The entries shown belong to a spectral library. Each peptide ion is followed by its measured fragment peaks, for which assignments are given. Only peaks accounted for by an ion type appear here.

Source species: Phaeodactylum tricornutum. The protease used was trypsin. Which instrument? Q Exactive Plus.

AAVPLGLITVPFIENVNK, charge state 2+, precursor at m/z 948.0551
147.112 15 y(1)
242.149 11 b(3)
244.129 5 y(2)-NH3
261.156 11 y(2)
268.164 41 AVP internal
339.201 6 b(4)
343.160 7 ENV internal
358.211 7 PFI internal
381.249 43 AVPL internal
474.264 12 y(4)
487.255 5 PFIE internal
494.333 14 PLGLI internal
595.377 7 PLGLIT internal
603.309 16 y(5)
700.365 23 PFIENV internal
716.387 6 y(6)
943.491 5 y(8)-NH3
960.512 100 y(8)
1059.583 22 y(9)
1160.636 37 y(10)
1273.712 28 y(11)
1386.785 5 y(12)
1443.812 17 y(13)
1653.959 5 y(15)
ID confidence: almost certain, 99%

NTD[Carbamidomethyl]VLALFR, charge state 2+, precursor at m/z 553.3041
86.097 28 immonium L/I
87.056 14 a(1)
120.081 16 immonium F
157.133 4 LA-CO internal
158.092 5 y(1)-NH3
175.118 34 y(1)
185.128 5 LA internal
185.164 2 VL-CO internal
188.102 41 a(2)
198.087 8 b(2)-H2O
199.071 7 b(2)-NH3
213.159 2 VL internal
216.097 39 b(2)
233.165 2 LF-CO internal
244.128 19 D[Carbamidomethyl]V-CO internal
246.108 2 TD[Carbamidomethyl]-CO internal
256.091 7 TD[Carbamidomethyl]-H2O internal
261.159 2 LF internal
272.123 10 D[Carbamidomethyl]V internal
274.102 20 TD[Carbamidomethyl] internal
284.196 4 VLA internal
298.212 3 LAL internal
305.160 14 y(2)-NH3
322.186 16 y(2)
355.160 4 TD[Carbamidomethyl]V-H2O internal
370.135 16 b(3)-H2O
371.118 15 b(3)-NH3
373.171 7 TD[Carbamidomethyl]V internal
385.206 6 D[Carbamidomethyl]VL internal
388.145 20 b(3)
418.244 8 y(3)-NH3
435.270 21 y(3)
456.243 5 D[Carbamidomethyl]VLA internal
459.220 2 a(4)
469.202 2 b(4)-H2O
470.186 5 b(4)-NH3
487.213 3 b(4)
489.281 3 y(4)-NH3
506.308 57 y(4)
544.296 2 precursor-H2O++
602.363 4 y(5)-NH3
619.391 100 y(5)
718.459 56 y(6)
873.479 3 y(7)-NH3
890.506 77 y(7)
991.548 4 y(8)
ID confidence: highly likely, 90%